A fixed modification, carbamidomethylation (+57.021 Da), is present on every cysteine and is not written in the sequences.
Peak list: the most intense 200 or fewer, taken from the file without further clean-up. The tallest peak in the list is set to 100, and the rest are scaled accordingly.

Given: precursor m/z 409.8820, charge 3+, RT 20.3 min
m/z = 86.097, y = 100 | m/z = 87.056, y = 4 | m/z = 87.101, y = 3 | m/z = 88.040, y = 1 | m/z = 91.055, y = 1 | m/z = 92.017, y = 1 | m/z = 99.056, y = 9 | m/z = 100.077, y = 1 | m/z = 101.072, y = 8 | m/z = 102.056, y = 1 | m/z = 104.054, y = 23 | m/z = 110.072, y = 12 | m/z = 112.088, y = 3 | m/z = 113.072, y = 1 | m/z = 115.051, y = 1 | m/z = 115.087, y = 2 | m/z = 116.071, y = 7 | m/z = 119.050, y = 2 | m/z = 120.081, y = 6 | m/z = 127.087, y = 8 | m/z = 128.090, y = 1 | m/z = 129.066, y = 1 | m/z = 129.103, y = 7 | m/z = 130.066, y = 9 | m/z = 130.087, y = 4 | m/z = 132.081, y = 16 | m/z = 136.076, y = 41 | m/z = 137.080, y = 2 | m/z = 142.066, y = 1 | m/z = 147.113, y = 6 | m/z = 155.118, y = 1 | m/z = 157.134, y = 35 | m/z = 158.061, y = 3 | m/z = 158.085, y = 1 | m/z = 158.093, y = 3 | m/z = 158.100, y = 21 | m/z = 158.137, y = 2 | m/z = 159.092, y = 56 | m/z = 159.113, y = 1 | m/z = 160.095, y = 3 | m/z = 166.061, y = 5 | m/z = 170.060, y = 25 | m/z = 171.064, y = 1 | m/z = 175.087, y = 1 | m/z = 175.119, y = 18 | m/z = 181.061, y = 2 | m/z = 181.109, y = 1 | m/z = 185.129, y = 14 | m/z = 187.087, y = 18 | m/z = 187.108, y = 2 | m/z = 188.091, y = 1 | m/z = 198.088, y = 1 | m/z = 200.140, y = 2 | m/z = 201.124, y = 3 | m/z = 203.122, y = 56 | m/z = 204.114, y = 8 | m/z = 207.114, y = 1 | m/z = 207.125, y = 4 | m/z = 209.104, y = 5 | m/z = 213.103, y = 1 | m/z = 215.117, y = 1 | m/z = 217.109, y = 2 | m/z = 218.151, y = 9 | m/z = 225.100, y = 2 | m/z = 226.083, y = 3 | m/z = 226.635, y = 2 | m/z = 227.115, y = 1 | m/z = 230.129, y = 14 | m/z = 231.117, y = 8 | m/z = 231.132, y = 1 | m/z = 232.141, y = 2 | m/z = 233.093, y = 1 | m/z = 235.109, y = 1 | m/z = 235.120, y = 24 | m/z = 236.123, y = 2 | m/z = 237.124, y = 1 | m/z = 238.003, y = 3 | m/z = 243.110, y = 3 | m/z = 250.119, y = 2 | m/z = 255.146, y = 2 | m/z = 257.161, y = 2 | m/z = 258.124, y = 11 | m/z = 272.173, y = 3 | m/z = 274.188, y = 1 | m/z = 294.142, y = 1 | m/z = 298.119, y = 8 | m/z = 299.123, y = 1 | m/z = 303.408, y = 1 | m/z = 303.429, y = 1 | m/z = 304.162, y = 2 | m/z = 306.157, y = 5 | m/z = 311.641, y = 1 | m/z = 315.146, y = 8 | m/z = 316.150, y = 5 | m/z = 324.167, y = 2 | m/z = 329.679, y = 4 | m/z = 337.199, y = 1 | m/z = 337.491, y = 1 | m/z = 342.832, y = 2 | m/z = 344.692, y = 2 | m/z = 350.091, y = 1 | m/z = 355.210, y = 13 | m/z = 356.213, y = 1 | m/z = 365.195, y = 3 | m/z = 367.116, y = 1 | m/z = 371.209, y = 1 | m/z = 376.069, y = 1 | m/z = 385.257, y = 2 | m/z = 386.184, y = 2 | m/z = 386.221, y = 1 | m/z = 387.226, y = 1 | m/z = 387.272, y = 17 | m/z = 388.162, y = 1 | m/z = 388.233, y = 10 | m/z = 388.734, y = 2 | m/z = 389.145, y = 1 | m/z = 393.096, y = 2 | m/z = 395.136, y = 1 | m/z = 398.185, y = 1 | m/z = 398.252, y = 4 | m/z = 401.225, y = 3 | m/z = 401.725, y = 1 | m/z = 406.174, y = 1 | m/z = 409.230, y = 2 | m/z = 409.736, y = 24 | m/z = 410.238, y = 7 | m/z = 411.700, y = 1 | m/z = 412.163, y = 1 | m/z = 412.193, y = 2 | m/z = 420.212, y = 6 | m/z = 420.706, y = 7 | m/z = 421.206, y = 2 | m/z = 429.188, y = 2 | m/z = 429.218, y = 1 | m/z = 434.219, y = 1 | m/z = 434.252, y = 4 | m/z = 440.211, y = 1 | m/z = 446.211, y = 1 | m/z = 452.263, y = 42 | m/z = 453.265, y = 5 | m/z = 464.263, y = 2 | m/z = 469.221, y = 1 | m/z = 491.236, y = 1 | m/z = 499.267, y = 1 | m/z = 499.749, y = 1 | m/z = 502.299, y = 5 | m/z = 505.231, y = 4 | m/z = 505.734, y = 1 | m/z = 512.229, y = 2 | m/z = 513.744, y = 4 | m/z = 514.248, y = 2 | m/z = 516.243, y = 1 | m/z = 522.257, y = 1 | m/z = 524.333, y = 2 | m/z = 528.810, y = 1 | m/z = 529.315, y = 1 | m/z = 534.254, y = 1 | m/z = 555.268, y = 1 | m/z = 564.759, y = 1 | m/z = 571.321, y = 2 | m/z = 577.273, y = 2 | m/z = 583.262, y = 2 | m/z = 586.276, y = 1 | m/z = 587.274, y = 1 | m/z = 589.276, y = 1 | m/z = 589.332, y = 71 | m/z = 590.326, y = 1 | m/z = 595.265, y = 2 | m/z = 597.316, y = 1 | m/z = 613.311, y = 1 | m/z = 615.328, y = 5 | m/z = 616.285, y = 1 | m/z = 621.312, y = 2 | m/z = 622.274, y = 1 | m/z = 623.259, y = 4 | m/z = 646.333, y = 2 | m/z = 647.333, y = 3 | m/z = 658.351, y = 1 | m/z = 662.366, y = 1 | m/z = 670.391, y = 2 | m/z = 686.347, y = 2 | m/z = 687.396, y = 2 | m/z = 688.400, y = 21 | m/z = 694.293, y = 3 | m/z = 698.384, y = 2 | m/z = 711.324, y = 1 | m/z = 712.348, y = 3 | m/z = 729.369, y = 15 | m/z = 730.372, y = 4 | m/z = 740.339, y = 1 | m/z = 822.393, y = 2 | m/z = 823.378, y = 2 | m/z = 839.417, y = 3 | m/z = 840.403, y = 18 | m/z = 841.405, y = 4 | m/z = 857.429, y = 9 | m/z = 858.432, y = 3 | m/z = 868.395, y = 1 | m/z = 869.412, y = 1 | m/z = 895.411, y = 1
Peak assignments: 147.113 [y_1+] | 218.151 [y_2+] | 355.210 [y_3+] | 452.263 [y_4+] | 226.635 [y_4++] | 615.328 [y_5+] | 729.369 [y_6+] | 857.429 [y_7+] | 429.218 [y_7++] | 522.257 [y_8++] | 185.129 [b_2+] | 371.209 [b_3+] | 499.267 [b_4+] | 613.311 [b_5+] | 129.103 [y_1-H2O+] | 130.087 [y_1-NH3+] | 200.140 [y_2-H2O+] | 201.124 [y_2-NH3+] | 337.199 [y_3-H2O+] | 434.252 [y_4-H2O+] | 712.348 [y_6-NH3+] | 840.403 [y_7-NH3+] | 420.706 [y_7-NH3++] | 513.744 [y_8-NH3++] | 157.134 [a_2+] | 181.109 [HA-CO internal] | 207.125 [PH-CO internal] | 209.104 [HA internal] | 230.129 [AW-CO internal] | 235.120 [PH internal] | 243.110 [QN internal] | 258.124 [AW internal] | 306.157 [PHA internal] | 315.146 [WQ internal] | 386.184 [AWQ internal] | 398.185 [YPH internal] | 406.174 [QNY internal] | 429.188 [WQN internal] | 469.221 [YPHA internal] | 512.229 [NYPH internal] | 86.097 [imm L/I] | 87.056 [imm N] | 101.072 [imm Q] | 110.072 [imm H] | 136.076 [imm Y] | 159.092 [imm W] | 87.101 [imm L/I isotope] | 137.080 [imm Y isotope] | 160.095 [imm W isotope] | 231.132 [AW-CO internal isotope] | 236.123 [PH internal isotope] | 356.213 [y_3+ isotope] | 421.206 [y_7-NH3++ isotope] | 453.265 [y_4+ isotope] | 514.248 [y_8-NH3++ isotope] | 730.372 [y_6+ isotope] | 841.405 [y_7-NH3+ isotope] | 858.432 [y_7+ isotope]
Leading candidate: LAWQNYPHAK, 0.99
Mods: none | Elemental formula: C58H82N16O14 | Calculated mass: 1226.6196 Da | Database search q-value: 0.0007 | Protein: Orotate phosphoribosyltransferase (Modular protein) (NITINOP_0213, A0A0S4KMP6)

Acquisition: This sample is of Candidatus Nitrospira inopinata origin. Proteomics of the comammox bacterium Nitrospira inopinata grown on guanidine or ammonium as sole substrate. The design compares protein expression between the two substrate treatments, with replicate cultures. Protease: trypsin. The measurements used Q Exactive HF as the mass spectrometer and HCD for fragmentation.